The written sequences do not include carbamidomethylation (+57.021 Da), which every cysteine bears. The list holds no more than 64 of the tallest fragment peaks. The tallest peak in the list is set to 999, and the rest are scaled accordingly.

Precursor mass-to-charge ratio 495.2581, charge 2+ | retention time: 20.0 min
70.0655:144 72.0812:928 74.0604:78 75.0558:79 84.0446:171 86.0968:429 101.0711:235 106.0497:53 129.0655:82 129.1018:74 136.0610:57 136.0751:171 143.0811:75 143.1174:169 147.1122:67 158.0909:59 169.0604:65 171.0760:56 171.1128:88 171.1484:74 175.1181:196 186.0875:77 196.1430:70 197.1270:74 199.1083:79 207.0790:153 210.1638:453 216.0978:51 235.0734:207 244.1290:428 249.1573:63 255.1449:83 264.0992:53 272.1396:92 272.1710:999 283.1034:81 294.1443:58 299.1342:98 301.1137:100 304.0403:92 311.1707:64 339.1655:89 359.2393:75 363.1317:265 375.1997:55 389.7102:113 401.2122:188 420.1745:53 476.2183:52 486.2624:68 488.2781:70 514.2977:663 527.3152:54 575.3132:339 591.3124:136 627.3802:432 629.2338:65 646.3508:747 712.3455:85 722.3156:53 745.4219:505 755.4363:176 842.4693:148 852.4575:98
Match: M[Oxidation]SQILEPR [0.99]
Monoisotopic mass: 988.5012 Da
Matched intensity: 42%
Bond coverage: 7 of 7
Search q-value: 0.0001
Protein's organism: Toxoplasma gondii
Measured neutral mass: 988.502 Da
Stretches of unproven order: none
Marked peaks: 175.1181 is y_1; 272.1710 is y_2; 401.2122 is y_3; 514.2977 is y_4; 627.3802 is y_5; 755.4363 is y_6; 842.4693 is y_7; 235.0734 is b_2; 363.1317 is b_3; 476.2183 is b_4; 158.0909 is y_1-NH3; 255.1449 is y_2-NH3; 171.0760 is b_2-CH4SO; 299.1342 is b_3-CH4SO; 207.0790 is a_2; 70.0655 is P immonium; 84.0446 is E-H2O immonium; 86.0968 is L/I immonium; 101.0711 is Q immonium
Another precursor seems to contribute: SGVVASEAIR/2 at m/z 494.78, with 244.1290 is b_3; 359.2393 is y_3; 488.2781 is y_4; 575.3132 is y_5; 646.3508 is y_6; 745.4219 is y_7

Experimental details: The sample was taken from Toxoplasma gondii. Parasite lysates immunoprecipitated with anti-Ty or anti-myc on protein A beads; iST kit (IP) or urea/trypsin in-solution digestion (input); nanoLC C18 90 min gradient, Q Exactive HF, data-dependent HCD. Protease: trypsin. Mass spectrometer used: Q Exactive HF.